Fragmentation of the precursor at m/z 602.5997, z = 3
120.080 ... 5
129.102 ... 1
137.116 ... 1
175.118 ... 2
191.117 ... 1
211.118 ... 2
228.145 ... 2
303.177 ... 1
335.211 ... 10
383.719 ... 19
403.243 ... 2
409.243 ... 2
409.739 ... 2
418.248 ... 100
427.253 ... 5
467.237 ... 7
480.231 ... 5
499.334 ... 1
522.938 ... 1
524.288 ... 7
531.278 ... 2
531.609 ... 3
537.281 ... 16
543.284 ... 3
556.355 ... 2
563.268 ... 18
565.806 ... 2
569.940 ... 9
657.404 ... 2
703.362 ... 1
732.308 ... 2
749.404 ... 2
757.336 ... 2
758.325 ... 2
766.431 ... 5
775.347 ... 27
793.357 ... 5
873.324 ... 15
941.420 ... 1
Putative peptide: ARHDT[Phospho]PDPS[Phospho]PLRGAR
Assignment confidence: 99%
Molecular formula: C68H114N26O28P2
Intensity explained: 70%
Bonds covered: 6 of 14
Order not shown by the fragments: A1-R2, H3-D4, T5-D7, P8-S9, P10-R12, G13-A14
Peaks accounted for: 175.118 = y1, 211.118 = b2-17, 228.145 = b2, 303.177 = y3, 335.211 = y6(2+), 418.248 = y8-98(2+), 467.237 = y8(2+), 480.231 = b4, 524.288 = y10-98(2+), 563.268 = b5-98, 569.940 = prec-98(3+), 775.347 = b7-98, 873.324 = b7

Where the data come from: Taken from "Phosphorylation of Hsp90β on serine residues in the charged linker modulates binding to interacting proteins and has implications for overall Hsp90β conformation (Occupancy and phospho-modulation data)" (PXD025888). The sample analysed here came from Homo sapiens. The spectra were recorded on Orbitrap Fusion.